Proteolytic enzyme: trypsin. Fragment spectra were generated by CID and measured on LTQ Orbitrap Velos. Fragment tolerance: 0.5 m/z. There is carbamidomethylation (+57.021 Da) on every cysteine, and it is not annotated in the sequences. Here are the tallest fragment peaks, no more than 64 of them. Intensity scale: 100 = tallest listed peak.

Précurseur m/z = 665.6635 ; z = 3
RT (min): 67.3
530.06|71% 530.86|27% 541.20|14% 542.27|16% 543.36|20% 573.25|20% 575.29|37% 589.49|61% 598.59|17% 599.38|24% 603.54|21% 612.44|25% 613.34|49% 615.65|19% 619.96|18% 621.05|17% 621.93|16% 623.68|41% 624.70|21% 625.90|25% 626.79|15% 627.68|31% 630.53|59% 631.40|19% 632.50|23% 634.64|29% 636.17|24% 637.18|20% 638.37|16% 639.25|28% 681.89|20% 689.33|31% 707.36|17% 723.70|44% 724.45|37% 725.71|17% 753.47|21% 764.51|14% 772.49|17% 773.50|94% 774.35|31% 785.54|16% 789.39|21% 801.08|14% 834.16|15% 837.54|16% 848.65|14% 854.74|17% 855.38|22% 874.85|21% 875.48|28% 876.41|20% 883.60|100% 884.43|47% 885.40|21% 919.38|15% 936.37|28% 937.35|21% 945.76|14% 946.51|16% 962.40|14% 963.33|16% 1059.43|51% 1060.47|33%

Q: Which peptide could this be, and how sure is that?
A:
* NDGYVHIHPSSVNYQVR(+10), probability 0.99

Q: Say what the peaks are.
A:
| m/z | ion |
|---|---|
| 575.29 | y4 |
| 689.33 | y5 |
| 875.48 | y7 |
| 962.40 | y8 |
| 1059.43 | y9 |
| 530.06 | y9++ |
| 723.70 | y12++ |
| 773.50 | y13++ |
| 883.60 | y15++ |
| 589.49 | y15+++ |
| 627.68 | y16+++ |
| 936.37 | b8 |
| 876.41 | y7 isotope |
| 937.35 | b8 isotope |
| 1060.47 | y9 isotope |

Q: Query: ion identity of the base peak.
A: That peak, m/z 883.60, is y15++: the last 15 residues (GYVHIHPSSVNYQVR), charge 2+.

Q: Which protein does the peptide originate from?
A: Putative ATP-dependent RNA helicase DHX57 (DHX57, Q6P158), residues 1258 to 1274.